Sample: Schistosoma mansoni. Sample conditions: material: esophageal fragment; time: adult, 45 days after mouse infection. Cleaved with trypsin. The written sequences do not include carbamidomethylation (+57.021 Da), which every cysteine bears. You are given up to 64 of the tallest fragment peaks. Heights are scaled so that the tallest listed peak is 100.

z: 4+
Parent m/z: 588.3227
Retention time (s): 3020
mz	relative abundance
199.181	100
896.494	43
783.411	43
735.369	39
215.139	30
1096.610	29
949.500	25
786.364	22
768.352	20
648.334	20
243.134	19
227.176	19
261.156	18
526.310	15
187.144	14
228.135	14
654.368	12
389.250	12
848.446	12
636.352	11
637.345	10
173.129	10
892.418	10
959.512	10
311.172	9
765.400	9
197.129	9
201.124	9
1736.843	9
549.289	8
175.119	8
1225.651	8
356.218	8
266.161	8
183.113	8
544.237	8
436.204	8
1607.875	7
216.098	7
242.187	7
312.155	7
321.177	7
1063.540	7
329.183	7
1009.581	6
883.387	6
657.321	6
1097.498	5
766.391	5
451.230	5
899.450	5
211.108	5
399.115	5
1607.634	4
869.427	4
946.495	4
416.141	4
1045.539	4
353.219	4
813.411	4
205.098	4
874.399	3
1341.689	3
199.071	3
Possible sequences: {"LIELKQDGDLESLLEQHKNK": "99%"}
Mods: none
Elemental formula: C102H172N28O35
Calculated monoisotopic mass: 2349.2540 Da
Mass error: +3.3 ppm
Taxon: Schistosoma mansoni
Neutral mass: 2349.262 Da
Assigned peaks:
173.129  int(SL-CO)
183.113  int(SL-H2O)
199.181  a2
201.124  int(SL)
215.139  int(IE-CO)
227.176  b2
242.187  int(LK)
243.134  int(IE)
261.156  y2
266.161  int(HK)
356.218  b3
389.250  y3
416.141  int(QDGD)
526.310  y4
637.345  y5-NH3
654.368  y5
765.400  y6-H2O
766.391  y6-NH3
783.411  y6
813.411  y14^2
896.494  y7
1009.581  y8
1096.610  y9
1225.651  y10
1341.689  b12
1736.843  y15-NH3